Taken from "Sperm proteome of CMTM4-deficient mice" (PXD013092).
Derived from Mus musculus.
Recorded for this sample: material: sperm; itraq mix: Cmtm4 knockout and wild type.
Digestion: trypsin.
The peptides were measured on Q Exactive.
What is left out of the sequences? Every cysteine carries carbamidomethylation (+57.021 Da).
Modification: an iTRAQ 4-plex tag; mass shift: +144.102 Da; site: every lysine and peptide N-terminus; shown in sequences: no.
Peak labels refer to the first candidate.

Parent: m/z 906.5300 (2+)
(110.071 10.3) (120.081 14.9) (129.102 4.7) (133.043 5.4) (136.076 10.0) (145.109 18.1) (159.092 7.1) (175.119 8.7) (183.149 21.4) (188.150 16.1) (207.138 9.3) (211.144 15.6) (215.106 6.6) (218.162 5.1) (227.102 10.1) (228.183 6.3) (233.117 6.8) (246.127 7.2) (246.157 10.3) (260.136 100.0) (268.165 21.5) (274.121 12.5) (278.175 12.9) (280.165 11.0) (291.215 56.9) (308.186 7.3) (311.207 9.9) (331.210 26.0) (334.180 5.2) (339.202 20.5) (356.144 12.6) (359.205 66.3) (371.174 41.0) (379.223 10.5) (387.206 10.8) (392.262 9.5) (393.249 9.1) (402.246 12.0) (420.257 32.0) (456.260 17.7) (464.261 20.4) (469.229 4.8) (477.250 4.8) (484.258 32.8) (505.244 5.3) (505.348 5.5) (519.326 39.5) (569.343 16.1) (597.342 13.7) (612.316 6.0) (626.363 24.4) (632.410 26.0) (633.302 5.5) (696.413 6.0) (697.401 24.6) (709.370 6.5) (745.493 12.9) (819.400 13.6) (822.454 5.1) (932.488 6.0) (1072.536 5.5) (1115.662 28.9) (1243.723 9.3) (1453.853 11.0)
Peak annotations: y1+ 291.215 | y2+ 420.257 | y3+ 519.326 | y4+ 632.410 | y5+ 745.493 | y8+ 1115.662 | y10+ 1243.723 | y12+ 1453.853 | b1+ 260.136 | b2+ 359.205 | b3+ 456.260 | b4+ 569.343 | b5+ 626.363 | b6+ 697.401 | y2-H2O+ 402.246 | a2+ 331.210 | PL-CO internal 183.149 | PL internal 211.144 | LC-CO internal 246.127 | PLG internal 268.165 | LC internal 274.121 | PLGA internal 339.202 | PLC internal 371.174 | LCI internal 387.206 | PLCI internal 484.258 | PLCII internal 597.342 | PLCIIV internal 696.413 | C(cam) immonium 133.043 | tag ion 145.109
Proposed sequence: DVPLGAPLCIIVEK - high
Mods: only the fixed ones | Formula: C77[13C]6H142N18[15N]2O22S | Calculated monoisotopic mass: 1811.0470 Da | Precursor mass error: -0.9 ppm | Bond coverage: 11 of 13 | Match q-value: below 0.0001 | Source protein: Dihydrolipoyllysine-residue acetyltransferase component of pyruvate dehydrogenase complex, mitochondrial (Dlat, Q8BMF4) | Species: Mus musculus | Neutral mass: 1811.045 Da